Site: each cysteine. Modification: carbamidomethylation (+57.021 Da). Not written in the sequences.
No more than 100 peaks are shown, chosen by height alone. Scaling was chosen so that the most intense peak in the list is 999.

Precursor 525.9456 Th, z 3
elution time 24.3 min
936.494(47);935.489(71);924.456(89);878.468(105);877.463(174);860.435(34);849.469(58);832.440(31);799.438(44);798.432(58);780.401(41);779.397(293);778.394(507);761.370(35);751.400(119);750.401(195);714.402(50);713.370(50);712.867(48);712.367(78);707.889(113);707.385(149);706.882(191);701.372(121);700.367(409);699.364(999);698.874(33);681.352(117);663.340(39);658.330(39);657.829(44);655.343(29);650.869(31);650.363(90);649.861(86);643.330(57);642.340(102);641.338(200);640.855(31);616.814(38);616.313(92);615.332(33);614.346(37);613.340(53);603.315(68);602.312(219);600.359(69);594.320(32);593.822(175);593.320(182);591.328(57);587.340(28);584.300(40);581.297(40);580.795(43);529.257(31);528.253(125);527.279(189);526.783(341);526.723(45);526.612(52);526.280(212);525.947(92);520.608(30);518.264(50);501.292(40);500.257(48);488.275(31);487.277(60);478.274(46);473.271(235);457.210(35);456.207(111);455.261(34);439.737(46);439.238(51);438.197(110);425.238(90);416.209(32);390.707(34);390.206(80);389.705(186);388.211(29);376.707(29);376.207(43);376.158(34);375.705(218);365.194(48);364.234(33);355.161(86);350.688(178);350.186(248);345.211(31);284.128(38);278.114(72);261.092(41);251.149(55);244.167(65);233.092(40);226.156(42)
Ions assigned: y2 +PK 244.167 | y3 +T 345.211 | y5 +GA 473.271 | y6 +E 602.312 | y7 +P 699.364 | y7++ 350.186 | y8 +V 798.432 | y9 +H 935.489 | y11++ +HL 593.320 | y12++ +I 649.861 | y13++ +N 706.882 | b2 +YN 278.114 | b4 +IH 528.253 | b5 +L 641.338 | b6 +H 778.394 | b6++ 389.705 | b7 +V 877.463 | b7++ 439.238 | b10++ +PEG 580.795 | b11++ +A 616.313 | y2-H2O 226.156 | y5-H2O 455.261 | y6-H2O 584.300 | y7-H2O 681.352 | y12-H2O++ 640.855 | b6-NH3 761.370 | b7-NH3 860.435 | b12-H2O++ 657.829 | a4 500.257 | a5 613.340 | a6 750.401 | a7 849.469 | parent+++ 525.947 | int IH 251.149 | int PEGA 355.161 | int IHL 364.234 | int NIH 365.194 | int PEGAT 456.207 | int NIHL 478.274 | int HLHV 487.277 | int IHLH 501.292 | y7++ iso1 350.688 | b6++ iso1 390.206 | b6++ iso2 390.707 | b7++ iso1 439.737 | int PEGAT iso1 457.210 | b4 iso1 529.257 | b10++ iso1 581.297 | y11++ iso1 593.822 | y11++ iso2 594.320 | y6 iso1 603.315 | a5 iso1 614.346 | b11++ iso1 616.814 | b5 iso1 642.340 | y12++ iso1 650.363 | y12++ iso2 650.869 | b12-H2O++ iso1 658.330 | y7 iso1 700.367 | y7 iso2 701.372 | y13++ iso1 707.385 | y13++ iso2 707.889 | a6 iso1 751.400 | b6 iso1 779.397 | b6 iso2 780.401 | y8 iso1 799.438 | b7 iso1 878.468 | y9 iso1 936.494
Assignment: YNIHLHVPEGATPK (prob. 99%)
Elemental formula: C72H110N20O20; Calculated monoisotopic mass: 1574.8205 Da; Precursor error: -3.5 ppm; Intensity explained: 77%; Bond coverage: 12 of 13; Measured neutral mass: 1574.815 Da

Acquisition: This sample is of Flavobacterium sp. F52 origin. Sample conditions: material: whole cells; medium: minimal A medium with glucose. enzyme=trypsin. Measurements were performed with Orbitrap Fusion as the instrument.